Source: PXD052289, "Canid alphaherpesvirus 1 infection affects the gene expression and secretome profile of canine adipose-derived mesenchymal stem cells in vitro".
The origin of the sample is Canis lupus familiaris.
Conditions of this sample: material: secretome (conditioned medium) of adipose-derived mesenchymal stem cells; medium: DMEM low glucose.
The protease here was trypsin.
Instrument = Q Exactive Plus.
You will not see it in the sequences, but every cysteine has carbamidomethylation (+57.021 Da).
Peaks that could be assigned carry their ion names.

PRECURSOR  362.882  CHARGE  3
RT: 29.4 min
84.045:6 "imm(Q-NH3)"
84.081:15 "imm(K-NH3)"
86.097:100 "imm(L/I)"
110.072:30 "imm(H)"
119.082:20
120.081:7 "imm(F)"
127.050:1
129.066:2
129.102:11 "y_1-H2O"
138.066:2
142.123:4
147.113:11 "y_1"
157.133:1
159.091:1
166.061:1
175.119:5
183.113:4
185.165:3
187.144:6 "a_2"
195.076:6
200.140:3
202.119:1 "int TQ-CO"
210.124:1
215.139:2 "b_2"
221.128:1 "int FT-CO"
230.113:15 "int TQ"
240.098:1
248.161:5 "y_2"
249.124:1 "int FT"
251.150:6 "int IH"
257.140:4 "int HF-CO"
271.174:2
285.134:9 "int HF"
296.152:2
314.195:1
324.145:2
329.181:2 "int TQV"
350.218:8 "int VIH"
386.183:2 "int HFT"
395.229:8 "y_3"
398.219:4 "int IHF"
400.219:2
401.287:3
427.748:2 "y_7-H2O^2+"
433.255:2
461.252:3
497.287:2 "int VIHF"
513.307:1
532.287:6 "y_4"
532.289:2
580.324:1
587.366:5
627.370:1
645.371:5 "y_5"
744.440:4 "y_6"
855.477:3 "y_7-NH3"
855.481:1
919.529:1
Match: ITQVIHFTK
Estimated probability: 0.99
Modifications: none
Chemical formula: C51H83N13O13
Calculated mass: 1085.6233 Da
Intensity explained: 76%
Bond coverage: 7 of 8
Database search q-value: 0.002
Observed mass: 1085.624 Da
Peptide ends: one end was not made by the enzyme
Residues the ladder does not order: I1-T2